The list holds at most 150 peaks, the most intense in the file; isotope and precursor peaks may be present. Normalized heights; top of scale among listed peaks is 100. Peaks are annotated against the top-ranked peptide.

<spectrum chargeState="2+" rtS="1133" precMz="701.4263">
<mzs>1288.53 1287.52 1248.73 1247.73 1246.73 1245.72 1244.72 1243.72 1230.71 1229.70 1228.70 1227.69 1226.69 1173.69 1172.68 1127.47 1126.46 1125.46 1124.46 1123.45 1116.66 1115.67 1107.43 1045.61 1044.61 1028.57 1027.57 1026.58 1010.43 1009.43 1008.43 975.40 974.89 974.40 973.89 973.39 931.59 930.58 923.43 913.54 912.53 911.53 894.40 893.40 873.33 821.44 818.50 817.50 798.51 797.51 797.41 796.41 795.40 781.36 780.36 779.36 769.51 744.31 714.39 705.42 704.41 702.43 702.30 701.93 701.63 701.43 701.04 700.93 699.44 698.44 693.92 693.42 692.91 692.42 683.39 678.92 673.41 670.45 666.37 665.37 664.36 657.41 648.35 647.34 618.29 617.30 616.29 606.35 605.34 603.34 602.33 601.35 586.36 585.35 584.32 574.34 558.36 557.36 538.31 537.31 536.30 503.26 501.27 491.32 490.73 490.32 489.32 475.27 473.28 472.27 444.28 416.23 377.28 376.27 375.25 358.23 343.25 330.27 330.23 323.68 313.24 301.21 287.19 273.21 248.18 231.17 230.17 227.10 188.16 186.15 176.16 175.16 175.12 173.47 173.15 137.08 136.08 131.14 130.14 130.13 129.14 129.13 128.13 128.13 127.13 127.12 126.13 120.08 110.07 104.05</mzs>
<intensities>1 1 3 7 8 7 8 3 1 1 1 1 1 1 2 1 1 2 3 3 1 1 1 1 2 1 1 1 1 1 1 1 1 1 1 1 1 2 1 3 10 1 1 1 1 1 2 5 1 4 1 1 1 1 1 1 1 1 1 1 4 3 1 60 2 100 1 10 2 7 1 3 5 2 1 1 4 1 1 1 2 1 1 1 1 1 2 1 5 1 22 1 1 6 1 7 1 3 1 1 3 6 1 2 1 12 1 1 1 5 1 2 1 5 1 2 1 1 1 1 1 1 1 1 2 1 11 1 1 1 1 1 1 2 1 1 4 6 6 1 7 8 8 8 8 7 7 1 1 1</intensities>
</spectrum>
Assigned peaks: y1 +K(tmt) 376.27; y2 +N 490.32; y3 +D 605.34; y4 +V 704.41; y5 +L 817.50; y6 +I 930.58; y8 +AN 1115.67; b1 +(tmt)-G 287.19; b2 +A 358.23; b3 +N 472.27; b4 +I 585.35; b5 +L 698.44; b6 +V 797.51; b7 +D 912.53; b8 +N 1026.58; a2 330.23; a3 444.28; a4 557.36; a5 670.45; a6 769.51; precursor-H2O²⁺ 692.42; precursor-NH3²⁺ 692.91; precursor²⁺ 701.43; intact tag 230.17; tag reporter 126.13; tag reporter 127.12; tag reporter 127.13; tag reporter 128.13; tag reporter 128.13; tag reporter 129.13; tag reporter 129.14; tag reporter 130.13; tag reporter 130.14; tag reporter 131.14; intact tag M+1 231.17; y1 M+1 377.28; b3 M+1 473.28; y2 M+1 491.32; a4 M+1 558.36; b4 M+1 586.36; y3 M+1 606.35; precursor-NH3²⁺ M+1 693.42; precursor-NH3²⁺ M+2 693.92; b5 M+1 699.44; precursor²⁺ M+1 701.93; precursor²⁺ M+2 702.43; y4 M+1 705.42; b6 M+1 798.51; y5 M+1 818.50; b7 M+1 913.54; y6 M+1 931.59; b8 M+1 1027.57; b8 M+2 1028.57; y8 M+1 1116.66
Peptide candidates:
#1 (tmt)-GANILVDNK(tmt), confident, 99%
Elemental formula: C56[13C]8H110N14[15N]2O18
Calculated mass: 1400.8393 Da
Error: -0.9 ppm
Bond coverage: 8 of 8
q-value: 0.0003
Species: Chaetomium thermophilum
Neutral mass: 1400.838 Da
Order not fixed by the main ion series: none

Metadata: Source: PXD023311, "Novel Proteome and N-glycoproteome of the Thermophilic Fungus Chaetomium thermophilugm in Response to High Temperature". The sample was sourced from Thermochaetoides thermophila. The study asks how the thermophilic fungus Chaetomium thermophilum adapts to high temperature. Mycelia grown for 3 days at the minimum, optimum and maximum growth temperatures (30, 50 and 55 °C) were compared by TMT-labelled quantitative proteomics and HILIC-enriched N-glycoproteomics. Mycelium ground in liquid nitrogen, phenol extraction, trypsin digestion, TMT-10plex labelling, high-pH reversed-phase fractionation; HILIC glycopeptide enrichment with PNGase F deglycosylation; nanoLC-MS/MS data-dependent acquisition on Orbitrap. Sample conditions: strain: CGMCC 3.17990; material: mycelium; medium: CCM medium; time: 3 days growth; temperature: 30, 50 and 55 °C mixed in one TMT set; fraction: 7. The peptides result from digestion with trypsin. Run on Q Exactive Plus, fragmented with HCD.